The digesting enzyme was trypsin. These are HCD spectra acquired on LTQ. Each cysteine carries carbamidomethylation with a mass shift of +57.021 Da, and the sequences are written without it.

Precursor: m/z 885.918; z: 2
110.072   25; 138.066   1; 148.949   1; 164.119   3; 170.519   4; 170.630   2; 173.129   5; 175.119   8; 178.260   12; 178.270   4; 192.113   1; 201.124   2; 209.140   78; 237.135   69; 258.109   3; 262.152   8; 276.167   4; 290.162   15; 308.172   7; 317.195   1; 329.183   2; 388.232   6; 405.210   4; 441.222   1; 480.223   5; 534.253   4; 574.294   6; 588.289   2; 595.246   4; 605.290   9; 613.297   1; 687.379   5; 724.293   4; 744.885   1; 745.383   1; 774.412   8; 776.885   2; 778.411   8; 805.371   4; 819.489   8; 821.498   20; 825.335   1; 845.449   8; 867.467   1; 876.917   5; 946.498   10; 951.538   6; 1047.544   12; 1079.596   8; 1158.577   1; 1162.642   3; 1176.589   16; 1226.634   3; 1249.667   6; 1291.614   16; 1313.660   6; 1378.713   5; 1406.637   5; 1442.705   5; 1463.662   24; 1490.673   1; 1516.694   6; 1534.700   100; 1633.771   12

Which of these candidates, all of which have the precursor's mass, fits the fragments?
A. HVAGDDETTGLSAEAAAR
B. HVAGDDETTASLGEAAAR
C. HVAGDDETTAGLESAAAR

Final answer: B, HVAGDDETTASLGEAAAR.

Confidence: 99%
Peak annotations: y1 at 175.119, y3 at 317.195, y4 at 388.232, y6 at 574.294, y7 at 687.379, y8 at 774.412, y9 at 845.449, y10 at 946.498, y11 at 1047.544, y12 at 1176.589, y13 at 1291.614, y14 at 1406.637, y15 at 1463.662, y16 at 1534.700, y17 at 1633.771, b2 at 237.135, b3 at 308.172, b5 at 480.223, b6 at 595.246, b7 at 724.293, b8 at 825.335, y12-H2O at 1158.577, y16-H2O at 1516.694, b3-H2O at 290.162, a2 at 209.140, precursor-H2O^2 at 876.917, int(SL-CO) at 173.129, int(SL) at 201.124, int(GEA) at 258.109, int(ASLG) at 329.183, H immonium at 110.072